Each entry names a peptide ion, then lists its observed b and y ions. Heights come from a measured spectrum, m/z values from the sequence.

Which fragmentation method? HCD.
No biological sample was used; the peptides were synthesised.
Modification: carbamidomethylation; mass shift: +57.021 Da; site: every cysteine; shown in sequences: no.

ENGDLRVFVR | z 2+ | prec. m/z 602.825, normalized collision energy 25
175.119	19	y1
244.093	2	b2
274.187	2	y2
338.716	1	y5^2
343.167	2	b6^2
395.258	100	y6^2
421.256	4	y3
452.772	1	y7^2
481.283	2	y8^2
520.324	5	y4
538.304	43	y9^2
685.326	2	b6
784.395	1	b7
931.463	1	b8
1030.532	14	b9

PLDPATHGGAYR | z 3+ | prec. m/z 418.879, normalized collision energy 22
175.119	3	y1
211.144	17	b2
326.171	24	b3
330.664	9	y6^2
338.182	2	y2
366.687	12	b7^2
381.188	7	y7^2
395.198	4	b8^2
409.219	2	y3
416.707	3	y8^2
465.233	100	y9^2
466.241	11	y4
522.747	80	y10^2
523.262	54	y5
540.759	10	b11^2
579.289	45	y11^2
595.309	4	b6
660.321	6	y6
761.369	3	y7

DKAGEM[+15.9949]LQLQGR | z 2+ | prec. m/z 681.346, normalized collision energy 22
175.119	4	y1
232.140	20	y2
244.129	35	b2
315.166	22	b3
360.199	18	y3
372.188	6	b4
473.283	28	y4
501.230	20	b5
559.785	16	y10^2
601.342	16	y5
623.832	100	y11^2
648.266	4	b6
714.426	18	y6
761.350	11	b7
861.461	26	y7
889.408	14	b8
990.504	5	y8
1002.492	10	b9
1047.525	53	y9
1118.562	77	y10
1130.551	18	b10